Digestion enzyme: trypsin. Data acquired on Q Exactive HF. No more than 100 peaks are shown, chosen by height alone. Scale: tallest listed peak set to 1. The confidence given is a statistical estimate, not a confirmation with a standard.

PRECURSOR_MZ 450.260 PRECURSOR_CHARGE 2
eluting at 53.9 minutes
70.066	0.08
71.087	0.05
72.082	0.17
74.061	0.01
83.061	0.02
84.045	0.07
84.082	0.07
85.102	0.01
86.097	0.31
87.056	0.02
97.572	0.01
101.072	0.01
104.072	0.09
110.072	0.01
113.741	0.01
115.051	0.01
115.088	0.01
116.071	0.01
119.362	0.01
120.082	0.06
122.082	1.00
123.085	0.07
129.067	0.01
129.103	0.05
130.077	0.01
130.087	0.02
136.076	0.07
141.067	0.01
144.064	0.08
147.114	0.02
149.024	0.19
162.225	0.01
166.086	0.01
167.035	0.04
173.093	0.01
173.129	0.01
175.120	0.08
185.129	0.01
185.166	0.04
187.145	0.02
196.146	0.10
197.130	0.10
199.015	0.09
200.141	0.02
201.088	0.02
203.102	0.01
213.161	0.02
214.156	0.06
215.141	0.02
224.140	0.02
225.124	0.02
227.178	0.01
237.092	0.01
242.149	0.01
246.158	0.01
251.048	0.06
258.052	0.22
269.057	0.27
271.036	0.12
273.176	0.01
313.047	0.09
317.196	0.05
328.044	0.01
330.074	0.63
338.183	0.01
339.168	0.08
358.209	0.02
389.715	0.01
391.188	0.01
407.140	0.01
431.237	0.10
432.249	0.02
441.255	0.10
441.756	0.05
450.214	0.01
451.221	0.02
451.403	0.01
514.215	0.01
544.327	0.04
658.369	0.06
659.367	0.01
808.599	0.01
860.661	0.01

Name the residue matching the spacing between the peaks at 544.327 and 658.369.
Taking the difference yields 114.042, in agreement with asparagine (N), residue mass 114.043.

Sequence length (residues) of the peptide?
8 residues long.

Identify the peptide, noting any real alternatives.
QLNLNAAR
Confidence: 99%

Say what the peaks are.
immonium L/I at 86.097, y4 at 431.237, precursor-H2O²⁺ at 441.255, y1 at 175.120, b3-NH3 at 339.168, immonium Q-NH3 at 84.045, y6 at 658.369, a2 at 214.156, y3 at 317.196, precursor-H2O²⁺ isotope at 441.756, y5 at 544.327, immonium N at 87.056, b2-NH3 at 225.124, b2-H2O at 224.140, a1 at 101.072, y6 isotope at 659.367, b3-H2O at 338.183, y2 at 246.158, b2 at 242.149

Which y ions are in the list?
y1, y2, y3, y4, y5 and y6.

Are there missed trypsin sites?
None present.

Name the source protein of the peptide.
Putative salivary secreted protein (A0A4D5RTF0, Ixodes scapularis), residues 173 to 180 (shared; other genes: 2).

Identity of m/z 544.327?
The annotation at m/z 544.327 is y5, which stands for the last 5 residues (LNAAR), charge 1+.